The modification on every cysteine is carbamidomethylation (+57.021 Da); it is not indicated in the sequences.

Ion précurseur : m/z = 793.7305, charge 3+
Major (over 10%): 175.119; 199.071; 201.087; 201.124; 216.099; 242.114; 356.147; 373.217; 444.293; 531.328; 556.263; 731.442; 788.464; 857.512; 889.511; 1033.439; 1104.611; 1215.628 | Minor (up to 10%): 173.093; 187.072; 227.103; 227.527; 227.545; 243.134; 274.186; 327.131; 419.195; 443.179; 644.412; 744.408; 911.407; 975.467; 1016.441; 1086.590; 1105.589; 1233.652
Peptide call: ATSPEELSSMIESQTGSLSGIVR
Match confidence: firm
Could also be: none found
Mods: none
Calculated mass: 2378.1635 Da
Error: +2.6 ppm
Cleavages seen: 12 of 22
Source protein: Transcriptional regulator, TetR family (Pden_4630, A1BAZ9)
Protein's organism: Paracoccus denitrificans
Neutral mass: 2378.170 Da
Residues whose order the peaks leave open: A1-T2, S3-M10, S13-Q14, G20-I21
Labelled peaks:
* 175.119 = y1
* 274.186 = y2
* 444.293 = y4
* 531.328 = y5
* 644.412 = y6
* 731.442 = y7
* 788.464 = y8
* 889.511 = y9
* 1104.611 = y11
* 1233.652 = y12
* 173.093 = b2
* 1033.439 = b10
* 1086.590 = y11-H2O
* 1215.628 = y12-H2O
* 242.114 = b3-H2O
* 201.124 = int LS
* 216.099 = int SQ
* 227.103 = int PE
* 243.134 = int EL
* 356.147 = int PEE
* 419.195 = int LSSM
* 443.179 = int SPEE
* 556.263 = int PEELS

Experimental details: The material is from Paracoccus denitrificans PD1222. Sample details: strain: PD1222; material: cells; time: mid-exponential phase; extract: SDS lysate, tryptic peptides (SP3). Proteins were subjected to digestion with trypsin. Data acquired on Q Exactive.